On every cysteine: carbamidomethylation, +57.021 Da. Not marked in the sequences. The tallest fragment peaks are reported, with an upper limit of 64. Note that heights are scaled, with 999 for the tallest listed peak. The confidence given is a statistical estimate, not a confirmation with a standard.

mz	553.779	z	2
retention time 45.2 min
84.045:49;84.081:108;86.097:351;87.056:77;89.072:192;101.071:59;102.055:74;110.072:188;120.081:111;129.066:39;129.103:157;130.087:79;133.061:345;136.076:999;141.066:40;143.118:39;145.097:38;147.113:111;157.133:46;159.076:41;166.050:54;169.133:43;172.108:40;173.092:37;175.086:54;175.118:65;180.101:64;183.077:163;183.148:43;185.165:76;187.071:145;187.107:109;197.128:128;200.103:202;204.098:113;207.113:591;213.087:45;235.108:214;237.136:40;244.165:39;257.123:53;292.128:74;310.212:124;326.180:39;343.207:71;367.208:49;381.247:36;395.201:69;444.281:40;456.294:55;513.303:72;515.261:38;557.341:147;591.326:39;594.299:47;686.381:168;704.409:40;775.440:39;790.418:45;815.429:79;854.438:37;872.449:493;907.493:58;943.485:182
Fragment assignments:
- 187.107: y(2)
- 343.207: y(3)
- 456.294: y(4)
- 557.341: y(5)
- 686.381: y(6)
- 815.429: y(7)
- 872.449: y(8)
- 943.485: y(9)
- 235.108: b(2)
- 292.128: b(3)
- 326.180: y(3)-17
- 854.438: y(8)-18
- 207.113: a(2)
- 101.071: int(AG-28)
- 129.066: int(AG)
- 159.076: int(GE-28)
- 187.071: int(GE)
- 84.045: immonium E-18
- 86.097: immonium L/I
- 102.055: immonium E
- 136.076: immonium Y
Best candidate: YAGEETIRPA
ID confidence: 0.99
Molecular formula: C48H75N13O17; Cleavages seen: 8 of 9; Source protein: Uncharacterized protein Y92H12BR.3 (Y92H12BR.3, Q9BPN8); Protein positions: 188-197; Precursor neutral mass: 1105.543 Da; Specificity: one end was not made by the enzyme; Residues the ladder does not order: P9-A10

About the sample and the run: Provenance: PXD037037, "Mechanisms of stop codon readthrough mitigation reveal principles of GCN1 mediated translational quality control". Species listed for the study: Caenorhabditis elegans and Homo sapiens. Cleavage enzyme: trypsin. Fragmentation by HCD; spectra measured on Q Exactive HF.